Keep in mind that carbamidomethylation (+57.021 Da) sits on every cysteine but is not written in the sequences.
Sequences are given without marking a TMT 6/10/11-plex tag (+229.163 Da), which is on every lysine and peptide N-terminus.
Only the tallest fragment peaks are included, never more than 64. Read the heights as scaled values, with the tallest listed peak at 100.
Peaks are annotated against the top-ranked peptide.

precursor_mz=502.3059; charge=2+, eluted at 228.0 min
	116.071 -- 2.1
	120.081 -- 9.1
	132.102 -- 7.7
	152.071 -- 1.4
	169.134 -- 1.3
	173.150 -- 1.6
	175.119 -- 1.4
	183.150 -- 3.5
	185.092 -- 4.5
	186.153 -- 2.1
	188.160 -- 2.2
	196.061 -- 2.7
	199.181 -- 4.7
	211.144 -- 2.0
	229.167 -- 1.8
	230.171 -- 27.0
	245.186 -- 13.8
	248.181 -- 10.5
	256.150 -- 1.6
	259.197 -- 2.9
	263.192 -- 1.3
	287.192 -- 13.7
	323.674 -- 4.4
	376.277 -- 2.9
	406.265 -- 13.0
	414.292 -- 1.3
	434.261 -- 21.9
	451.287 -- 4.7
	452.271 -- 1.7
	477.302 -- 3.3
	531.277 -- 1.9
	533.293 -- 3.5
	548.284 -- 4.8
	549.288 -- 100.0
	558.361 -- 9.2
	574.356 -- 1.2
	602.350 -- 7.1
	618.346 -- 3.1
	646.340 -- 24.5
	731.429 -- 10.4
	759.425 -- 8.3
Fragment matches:
  120.081 imm. F
  132.102 y1
  183.150 internal PL-CO
  211.144 internal PL
  230.171 whole tag
  245.186 y2
  259.197 a1
  287.192 b1
  406.265 a2
  434.261 b2
  531.277 b3-H2O
  549.288 b3
  618.346 a4
  646.340 b4
  731.429 a5
  759.425 b5
Assignment: GFDPLLL
Conf.: confident, 98%
Modifications: only the fixed ones | Monoisotopic mass: 1002.5953 Da | Mass error: +2.0 ppm | Explained intensity: 76% | Cleavages seen: 6 of 6

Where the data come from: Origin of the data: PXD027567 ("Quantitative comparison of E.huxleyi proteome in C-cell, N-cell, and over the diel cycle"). The sample is from Emiliania huxleyi. Digested with trypsin. Fragmentation: HCD; instrument: Q Exactive HF.